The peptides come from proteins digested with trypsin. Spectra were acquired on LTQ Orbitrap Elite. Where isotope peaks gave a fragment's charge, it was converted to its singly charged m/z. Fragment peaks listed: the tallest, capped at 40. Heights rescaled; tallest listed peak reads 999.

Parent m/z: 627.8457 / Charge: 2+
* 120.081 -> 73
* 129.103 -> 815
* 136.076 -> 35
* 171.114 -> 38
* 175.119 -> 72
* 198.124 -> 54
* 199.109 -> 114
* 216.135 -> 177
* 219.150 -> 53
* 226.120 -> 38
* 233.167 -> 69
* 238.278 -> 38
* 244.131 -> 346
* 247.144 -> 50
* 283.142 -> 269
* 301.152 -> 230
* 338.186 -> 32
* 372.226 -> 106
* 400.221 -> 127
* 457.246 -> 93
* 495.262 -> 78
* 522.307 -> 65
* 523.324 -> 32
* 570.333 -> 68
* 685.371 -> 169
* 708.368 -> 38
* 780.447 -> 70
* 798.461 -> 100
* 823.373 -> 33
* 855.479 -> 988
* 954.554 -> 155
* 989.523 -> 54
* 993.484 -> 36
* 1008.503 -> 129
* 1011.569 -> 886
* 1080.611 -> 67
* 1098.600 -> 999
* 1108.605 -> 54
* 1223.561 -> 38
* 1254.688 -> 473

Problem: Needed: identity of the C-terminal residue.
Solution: Arginine, i.e. R.

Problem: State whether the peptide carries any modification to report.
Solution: Yes, it is modified: carbamidomethylation on the N-terminus.

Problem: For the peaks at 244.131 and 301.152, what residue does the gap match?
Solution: A gap of 57.021 fits glycine (G), residue mass 57.021.

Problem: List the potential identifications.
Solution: [+57.0215]-VSGVGLYALYR 85%

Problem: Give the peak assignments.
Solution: 129.103 a1, 136.076 imm Y, 171.114 int. GL, 175.119 y1, 216.135 a2, 226.120 b2-18, 244.131 b2, 283.142 b3-18, 301.152 b3, 338.186 y2, 372.226 a4, 400.221 b4, 457.246 b5, 522.307 y4, 570.333 b6, 685.371 y5, 798.461 y6, 855.479 y7, 954.554 y8, 1011.569 y9, 1098.600 y10, 1254.688 p

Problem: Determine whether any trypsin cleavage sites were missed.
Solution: No missed sites.